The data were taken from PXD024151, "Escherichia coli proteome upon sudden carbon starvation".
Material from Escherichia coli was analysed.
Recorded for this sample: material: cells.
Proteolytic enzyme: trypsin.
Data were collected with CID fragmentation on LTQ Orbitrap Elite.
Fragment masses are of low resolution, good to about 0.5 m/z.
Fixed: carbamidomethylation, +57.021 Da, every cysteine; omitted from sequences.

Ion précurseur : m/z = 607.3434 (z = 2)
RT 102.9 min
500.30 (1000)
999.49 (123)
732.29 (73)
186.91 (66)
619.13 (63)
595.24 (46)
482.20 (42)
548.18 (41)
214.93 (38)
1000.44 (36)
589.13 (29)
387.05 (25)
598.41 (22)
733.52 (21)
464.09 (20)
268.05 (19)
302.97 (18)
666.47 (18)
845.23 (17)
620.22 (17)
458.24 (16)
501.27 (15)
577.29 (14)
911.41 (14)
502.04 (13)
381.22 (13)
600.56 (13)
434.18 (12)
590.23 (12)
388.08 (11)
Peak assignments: 548.18 = y4 | 619.13 = y5 | 732.29 = y6 | 999.49 = y9 | 500.30 = y9^2 | 214.93 = b2 | 482.20 = b5 | 595.24 = b6 | 911.41 = b9 | 464.09 = b5-18 | 186.91 = a2 | 598.41 = parent-18^2 | 620.22 = y5 iso1 | 1000.44 = y9 iso1
Sequence: TIPGLIANMQR
Certainty: almost certain
Monoisotopic mass: 1212.6649 Da
Intensity explained: 86%
Backbone bonds with an ion: 5 of 10
Protein's organism: Escherichia coli
Neutral mass: 1212.672 Da